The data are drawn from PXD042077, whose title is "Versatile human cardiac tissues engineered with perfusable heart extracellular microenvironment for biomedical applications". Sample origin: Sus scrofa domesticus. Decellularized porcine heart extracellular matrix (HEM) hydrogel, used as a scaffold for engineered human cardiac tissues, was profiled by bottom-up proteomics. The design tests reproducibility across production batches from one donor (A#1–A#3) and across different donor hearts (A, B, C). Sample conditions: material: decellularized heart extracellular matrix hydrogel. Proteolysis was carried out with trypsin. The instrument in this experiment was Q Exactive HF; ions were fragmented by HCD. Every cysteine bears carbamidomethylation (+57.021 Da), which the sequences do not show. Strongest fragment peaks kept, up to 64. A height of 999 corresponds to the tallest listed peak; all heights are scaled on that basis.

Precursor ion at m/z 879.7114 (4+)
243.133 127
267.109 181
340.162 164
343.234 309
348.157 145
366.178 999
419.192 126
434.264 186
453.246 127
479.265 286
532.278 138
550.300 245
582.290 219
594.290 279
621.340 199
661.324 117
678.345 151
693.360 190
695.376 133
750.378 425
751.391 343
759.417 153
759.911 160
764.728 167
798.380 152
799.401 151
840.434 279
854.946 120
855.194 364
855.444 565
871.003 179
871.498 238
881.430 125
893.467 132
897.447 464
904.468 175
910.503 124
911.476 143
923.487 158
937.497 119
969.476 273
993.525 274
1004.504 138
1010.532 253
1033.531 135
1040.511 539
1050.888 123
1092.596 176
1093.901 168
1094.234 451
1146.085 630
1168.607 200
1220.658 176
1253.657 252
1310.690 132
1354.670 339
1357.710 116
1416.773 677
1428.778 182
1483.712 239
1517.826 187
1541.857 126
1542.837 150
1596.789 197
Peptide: VHELAAEFISKPQNLEILEGEKAEFVCSISK
Assignment confidence: high
Also possible: n/a
Chemical formula: C157H251N39O50S; Monoisotopic mass: 3514.8018 Da; Mass error: +4.2 ppm; Bond coverage: 22 of 30
Ion assignments:
243.133 127 int EL
267.109 181 int HE
340.162 164 int PQN
343.234 309 unassigned
348.157 145 int AEF
366.178 999 b3
419.192 126 int AAEF
434.264 186 y4
453.246 127 int PQNL
479.265 286 b4
532.278 138 unassigned
550.300 245 b5
582.290 219 int PQNLE
594.290 279 y5
621.340 199 b6
661.324 117 unassigned
678.345 151 unassigned
693.360 190 y6
695.376 133 int PQNLEI
750.378 425 b7
751.391 343 unassigned
759.417 153 unassigned
759.911 160 unassigned
764.728 167 unassigned
798.380 152 unassigned
799.401 151 unassigned
840.434 279 y7
854.946 120 y30⁴⁺
855.194 364 y30⁴⁺ isotope
855.444 565 y15²⁺
871.003 179 unassigned
871.498 238 unassigned
881.430 125 unassigned
893.467 132 unassigned
897.447 464 b8
904.468 175 unassigned
910.503 124 unassigned
911.476 143 unassigned
923.487 158 unassigned
937.497 119 unassigned
969.476 273 y8
993.525 274 unassigned
1004.504 138 unassigned
1010.532 253 b9
1033.531 135 y18²⁺
1040.511 539 y9
1050.888 123 y28³⁺
1092.596 176 unassigned
1093.901 168 y29³⁺
1094.234 451 y29³⁺ isotope
1146.085 630 y20²⁺
1168.607 200 y10
1220.658 176 unassigned
1253.657 252 y22²⁺
1310.690 132 unassigned
1354.670 339 y12
1357.710 116 unassigned
1416.773 677 unassigned
1428.778 182 unassigned
1483.712 239 y13
1517.826 187 unassigned
1541.857 126 unassigned
1542.837 150 unassigned
1596.789 197 y14
Likely also present: KLTPVQVLEYGEAIAK [z=2] - b3 343.234, y9 993.525, y10 1092.596, y11 1220.658, y13 1416.773, b13 1428.778, y14 1517.826, b14 1541.857